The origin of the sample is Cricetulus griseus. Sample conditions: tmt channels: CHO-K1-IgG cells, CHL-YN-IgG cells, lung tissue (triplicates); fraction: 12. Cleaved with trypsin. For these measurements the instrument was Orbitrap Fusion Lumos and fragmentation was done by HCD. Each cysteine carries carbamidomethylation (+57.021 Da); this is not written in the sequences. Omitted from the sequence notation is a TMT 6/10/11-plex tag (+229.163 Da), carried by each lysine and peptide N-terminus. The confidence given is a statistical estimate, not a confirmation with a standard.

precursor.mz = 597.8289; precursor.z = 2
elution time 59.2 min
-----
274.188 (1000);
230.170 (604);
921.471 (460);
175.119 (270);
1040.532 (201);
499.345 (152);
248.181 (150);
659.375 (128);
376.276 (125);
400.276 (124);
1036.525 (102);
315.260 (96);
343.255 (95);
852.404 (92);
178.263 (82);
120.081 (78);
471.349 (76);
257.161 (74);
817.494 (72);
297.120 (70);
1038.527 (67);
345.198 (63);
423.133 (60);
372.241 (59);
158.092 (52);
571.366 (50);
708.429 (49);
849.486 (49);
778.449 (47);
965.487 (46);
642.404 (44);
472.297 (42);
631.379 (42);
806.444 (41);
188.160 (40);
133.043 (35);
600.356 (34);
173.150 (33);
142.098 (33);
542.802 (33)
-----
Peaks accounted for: 274.188 y2, 230.170 tag ion, 921.471 b6, 175.119 y1, 499.345 b3, 659.375 b4, 400.276 b2, 315.260 a1, 343.255 b1, 852.404 y7, 120.081 immonium F, 471.349 a3, 257.161 y2-NH3, 423.133 internal CFD, 158.092 y1-NH3, 778.449 a5, 631.379 a4, 806.444 b5, 133.043 immonium C(cam)
Shortlist:
1. LGVCFDVR (99%)
Modified residues: only the fixed ones; Precursor mass error: +0.2 ppm; Matched intensity: 71%; Bonds covered: 7 of 7; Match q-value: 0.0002; Stretches of unproven order: none